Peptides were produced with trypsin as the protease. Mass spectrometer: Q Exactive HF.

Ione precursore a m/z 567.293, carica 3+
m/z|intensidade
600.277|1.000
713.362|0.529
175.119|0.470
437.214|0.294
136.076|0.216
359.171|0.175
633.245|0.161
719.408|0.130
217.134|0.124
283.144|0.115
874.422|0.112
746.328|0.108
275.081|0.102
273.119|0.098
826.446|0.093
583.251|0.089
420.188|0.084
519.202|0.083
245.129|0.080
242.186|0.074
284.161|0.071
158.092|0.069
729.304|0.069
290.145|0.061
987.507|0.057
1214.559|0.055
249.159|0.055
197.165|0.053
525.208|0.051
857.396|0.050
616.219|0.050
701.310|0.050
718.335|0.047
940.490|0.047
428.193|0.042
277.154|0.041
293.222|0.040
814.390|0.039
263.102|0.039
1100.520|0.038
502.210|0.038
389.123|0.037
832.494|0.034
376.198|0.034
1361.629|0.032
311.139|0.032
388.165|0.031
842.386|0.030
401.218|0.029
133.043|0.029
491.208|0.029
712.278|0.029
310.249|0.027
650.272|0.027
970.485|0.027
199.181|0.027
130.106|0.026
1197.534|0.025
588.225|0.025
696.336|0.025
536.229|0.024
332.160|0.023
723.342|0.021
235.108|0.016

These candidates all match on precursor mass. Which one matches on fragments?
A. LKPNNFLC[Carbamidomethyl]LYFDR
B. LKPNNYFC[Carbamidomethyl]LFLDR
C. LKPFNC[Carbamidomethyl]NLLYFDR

Answer: C
Matched b and y ions per candidate: 9 for A, 6 for B and 13 for C.

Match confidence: near certain, 99%
Explained peaks: 133.04 imm. C(cam), 136.08 imm. Y, 158.09 y1-17, 175.12 y1, 217.13 int PF-28, 235.11 int FD-28, 242.19 b2, 245.13 int PF, 249.16 int LY-28, 263.10 int FD, 273.12 y2-17, 275.08 int NC[Carbamidomethyl], 277.15 int LY, 283.14 int YF-28, 290.15 y2, 311.14 int YF, 359.17 int PFN, 388.17 int C[Carbamidomethyl]NL, 389.12 int NC[Carbamidomethyl]N, 420.19 y3-17, 437.21 y3, 502.21 int NC[Carbamidomethyl]NL, 519.20 int PFNC[Carbamidomethyl], 583.25 y4-17, 600.28 y4, 633.25 int PFNC[Carbamidomethyl]N, 696.34 y5-17, 713.36 y5, 746.33 int PFNC[Carbamidomethyl]NL, 826.45 y6, 857.40 b7-17, 874.42 b7, 940.49 y7, 970.49 b8-17, 987.51 b8, 1100.52 y8, 1197.53 y9-17, 1214.56 y9, 1361.63 y10